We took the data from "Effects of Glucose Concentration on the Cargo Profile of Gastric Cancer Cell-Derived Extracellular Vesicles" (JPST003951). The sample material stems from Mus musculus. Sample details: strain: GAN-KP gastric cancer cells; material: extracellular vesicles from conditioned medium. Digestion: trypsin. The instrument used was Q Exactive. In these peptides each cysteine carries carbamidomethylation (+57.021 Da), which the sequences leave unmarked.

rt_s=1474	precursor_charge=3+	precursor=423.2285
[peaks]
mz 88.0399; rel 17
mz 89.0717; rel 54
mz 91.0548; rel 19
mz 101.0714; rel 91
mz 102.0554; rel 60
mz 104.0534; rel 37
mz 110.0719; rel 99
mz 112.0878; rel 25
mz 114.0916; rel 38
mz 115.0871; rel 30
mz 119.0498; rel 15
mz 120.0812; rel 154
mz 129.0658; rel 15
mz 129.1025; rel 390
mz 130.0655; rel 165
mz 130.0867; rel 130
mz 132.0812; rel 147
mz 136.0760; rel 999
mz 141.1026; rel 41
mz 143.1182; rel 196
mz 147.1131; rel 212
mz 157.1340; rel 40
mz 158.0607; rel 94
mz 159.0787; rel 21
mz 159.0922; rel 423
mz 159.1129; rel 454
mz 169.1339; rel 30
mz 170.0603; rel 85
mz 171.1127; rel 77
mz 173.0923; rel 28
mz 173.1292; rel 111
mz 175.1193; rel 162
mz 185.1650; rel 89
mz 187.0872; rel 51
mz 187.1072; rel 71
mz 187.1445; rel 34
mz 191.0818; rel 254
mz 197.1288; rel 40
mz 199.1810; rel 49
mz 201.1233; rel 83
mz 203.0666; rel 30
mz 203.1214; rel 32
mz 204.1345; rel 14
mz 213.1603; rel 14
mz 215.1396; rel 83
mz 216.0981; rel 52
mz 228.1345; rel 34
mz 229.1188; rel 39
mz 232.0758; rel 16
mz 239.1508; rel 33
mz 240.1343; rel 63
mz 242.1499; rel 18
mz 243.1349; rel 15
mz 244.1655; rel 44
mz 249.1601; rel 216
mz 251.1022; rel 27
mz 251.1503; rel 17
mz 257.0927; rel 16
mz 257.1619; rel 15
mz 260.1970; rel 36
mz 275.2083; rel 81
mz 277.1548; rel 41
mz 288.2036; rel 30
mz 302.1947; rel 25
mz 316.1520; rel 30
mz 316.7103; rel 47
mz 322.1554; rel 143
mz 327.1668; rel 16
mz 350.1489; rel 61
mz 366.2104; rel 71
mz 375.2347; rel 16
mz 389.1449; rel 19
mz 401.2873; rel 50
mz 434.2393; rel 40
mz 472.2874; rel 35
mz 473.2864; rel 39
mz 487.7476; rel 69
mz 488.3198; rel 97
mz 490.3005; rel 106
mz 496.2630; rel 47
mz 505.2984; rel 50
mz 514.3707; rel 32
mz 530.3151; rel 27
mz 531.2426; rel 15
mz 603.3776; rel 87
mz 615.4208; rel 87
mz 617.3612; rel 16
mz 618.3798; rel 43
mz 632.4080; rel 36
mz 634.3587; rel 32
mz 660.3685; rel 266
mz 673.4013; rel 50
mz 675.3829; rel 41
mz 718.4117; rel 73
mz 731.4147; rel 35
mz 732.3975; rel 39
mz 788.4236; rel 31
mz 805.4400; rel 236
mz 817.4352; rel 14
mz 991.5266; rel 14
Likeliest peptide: IYWSDLSQKK 99%
Elemental formula: C59H90N14O17; Error: +2.2 ppm; Share of listed intensity explained: 41%; Cleavages seen: 7 of 9; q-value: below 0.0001; Protein: Low-density lipoprotein receptor (Ldlr, P35951); Residues: 442-451; Taxon: Mus musculus; Observed mass: 1266.664 Da; Stretches of unproven order: I1-Y2, S7-Q8
Assignments: Imm-D at 88.0399; Imm-Q at 101.0714; y1-H2O at 129.1025; y1-NH3 at 130.0867; Imm-Y at 136.0760; y1 at 147.1131; Imm-W at 159.0922; a2 at 249.1601; y2 at 275.2083; b2 at 277.1548; y5^2 at 302.1947; internal SDL at 316.1520; internal WSD at 389.1449; y4-H2O at 472.2874; y8-NH3^2 at 487.7476; y4 at 490.3005; y8^2 at 496.2630; y5 at 603.3776; y6 at 718.4117; y7-NH3 at 788.4236; y7 at 805.4400; y8 at 991.5266